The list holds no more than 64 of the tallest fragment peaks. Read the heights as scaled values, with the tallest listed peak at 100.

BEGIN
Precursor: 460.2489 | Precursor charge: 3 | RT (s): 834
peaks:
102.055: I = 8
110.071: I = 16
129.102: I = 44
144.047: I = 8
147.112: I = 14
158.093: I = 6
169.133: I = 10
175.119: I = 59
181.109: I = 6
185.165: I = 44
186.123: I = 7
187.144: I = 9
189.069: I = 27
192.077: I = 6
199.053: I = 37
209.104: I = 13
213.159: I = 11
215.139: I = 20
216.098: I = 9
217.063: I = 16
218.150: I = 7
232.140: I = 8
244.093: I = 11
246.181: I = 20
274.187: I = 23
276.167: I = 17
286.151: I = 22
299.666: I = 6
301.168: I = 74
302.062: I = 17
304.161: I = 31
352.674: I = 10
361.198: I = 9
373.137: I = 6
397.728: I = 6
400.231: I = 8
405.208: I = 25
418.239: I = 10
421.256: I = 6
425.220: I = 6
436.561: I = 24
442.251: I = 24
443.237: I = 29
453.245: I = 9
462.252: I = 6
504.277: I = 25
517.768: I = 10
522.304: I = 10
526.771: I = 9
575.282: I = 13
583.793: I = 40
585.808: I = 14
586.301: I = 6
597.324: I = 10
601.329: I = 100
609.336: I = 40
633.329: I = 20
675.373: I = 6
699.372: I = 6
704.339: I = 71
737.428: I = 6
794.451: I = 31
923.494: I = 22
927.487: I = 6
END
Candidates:
  LVNEEGKSTFVR (almost certain, 99%)
Mods: none
Molecular formula: C60H99N17O20
Calculated mass: 1377.7252 Da
Precursor error: -0.3 ppm
Bonds covered: 11 of 11
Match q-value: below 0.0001
Residues whose order the peaks leave open: none
Identified fragments: 175.119 y1; 274.187 y2; 421.256 y3; 522.304 y4; 609.336 y5; 737.428 y6; 794.451 y7; 397.728 y7^2; 923.494 y8; 462.252 y8^2; 526.771 y9^2; 583.793 y10^2; 633.329 y11^2; 213.159 b2; 158.093 y1-NH3; 453.245 y8-H2O^2; 517.768 y9-H2O^2; 575.282 y10-NH3^2; 185.165 a2; 373.137 internal NEE; 102.055 Imm-E

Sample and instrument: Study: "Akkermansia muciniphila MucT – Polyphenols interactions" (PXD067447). Derived from Akkermansia muciniphila ATCC BAA-835. Conditions of this sample: strain: MucT (ATCC BAA-835); material: cells; medium: basal medium; treatment: vehicle control; time: 21 h. Digestion enzyme: trypsin. Run on Orbitrap Exploris 480, fragmented with HCD.